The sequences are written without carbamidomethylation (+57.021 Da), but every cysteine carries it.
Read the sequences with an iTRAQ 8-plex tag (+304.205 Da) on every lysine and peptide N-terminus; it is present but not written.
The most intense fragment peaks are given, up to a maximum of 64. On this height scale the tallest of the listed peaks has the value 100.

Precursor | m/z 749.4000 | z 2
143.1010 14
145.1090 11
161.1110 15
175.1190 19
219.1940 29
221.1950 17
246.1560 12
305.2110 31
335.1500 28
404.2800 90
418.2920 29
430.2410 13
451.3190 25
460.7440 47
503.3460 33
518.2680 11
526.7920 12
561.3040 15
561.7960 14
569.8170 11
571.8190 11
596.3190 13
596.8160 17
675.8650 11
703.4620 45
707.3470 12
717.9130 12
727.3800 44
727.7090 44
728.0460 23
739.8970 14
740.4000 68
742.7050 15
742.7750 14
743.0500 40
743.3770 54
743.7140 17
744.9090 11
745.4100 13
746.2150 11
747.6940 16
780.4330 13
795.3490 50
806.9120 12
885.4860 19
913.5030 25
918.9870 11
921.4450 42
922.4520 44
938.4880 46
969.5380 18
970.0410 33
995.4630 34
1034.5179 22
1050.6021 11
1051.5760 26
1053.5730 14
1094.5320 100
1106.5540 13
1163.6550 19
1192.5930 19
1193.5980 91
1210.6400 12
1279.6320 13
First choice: VVSIPSFQ[Deamidated]CR 95%
Mods: deamidation on Q8
Molecular formula: C59[13C]7H108N17[15N]O19S
Monoisotopic mass: 1496.7964 Da
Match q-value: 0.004
From protein: Small ribosomal subunit protein uS4c (rps4, A0T0H2)
Position in protein: 125-134
Taxon: Phaeodactylum tricornutum
Neutral mass: 1496.785 Da
Stretches of unproven order: S3-I4, P5-Q8
Identified fragments:
143.1010 14 unassigned
145.1090 11 unassigned
161.1110 15 unassigned
175.1190 19 y1
219.1940 29 unassigned
221.1950 17 unassigned
246.1560 12 unassigned
305.2110 31 whole tag
335.1500 28 y2
404.2800 90 b1
418.2920 29 unassigned
430.2410 13 unassigned
451.3190 25 unassigned
460.7440 47 unassigned
503.3460 33 b2
518.2680 11 unassigned
526.7920 12 unassigned
561.3040 15 unassigned
561.7960 14 unassigned
569.8170 11 unassigned
571.8190 11 unassigned
596.3190 13 unassigned
596.8160 17 unassigned
675.8650 11 unassigned
703.4620 45 b4
707.3470 12 unassigned
717.9130 12 unassigned
727.3800 44 unassigned
727.7090 44 unassigned
728.0460 23 unassigned
739.8970 14 unassigned
740.4000 68 prec-H2O 2+
742.7050 15 unassigned
742.7750 14 unassigned
743.0500 40 unassigned
743.3770 54 unassigned
743.7140 17 unassigned
744.9090 11 unassigned
745.4100 13 unassigned
746.2150 11 unassigned
747.6940 16 unassigned
780.4330 13 unassigned
795.3490 50 y6
806.9120 12 unassigned
885.4860 19 unassigned
913.5030 25 unassigned
918.9870 11 unassigned
921.4450 42 unassigned
922.4520 44 unassigned
938.4880 46 unassigned
969.5380 18 unassigned
970.0410 33 unassigned
995.4630 34 y8
1034.5179 22 unassigned
1050.6021 11 unassigned
1051.5760 26 unassigned
1053.5730 14 unassigned
1094.5320 100 y9
1106.5540 13 unassigned
1163.6550 19 b8
1192.5930 19 unassigned
1193.5980 91 unassigned
1210.6400 12 unassigned
1279.6320 13 unassigned

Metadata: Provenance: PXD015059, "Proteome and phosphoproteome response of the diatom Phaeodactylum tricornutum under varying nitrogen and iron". The sample is from Phaeodactylum tricornutum. Trypsin digestion, iTRAQ 8-plex labelling, fractionation, IMAC phosphopeptide enrichment for phospho runs, LC-MS/MS on LTQ Orbitrap Velos or Velos Pro. Recorded for this sample: material: cells. Cleaved with trypsin. Source instrument: LTQ Orbitrap Velos.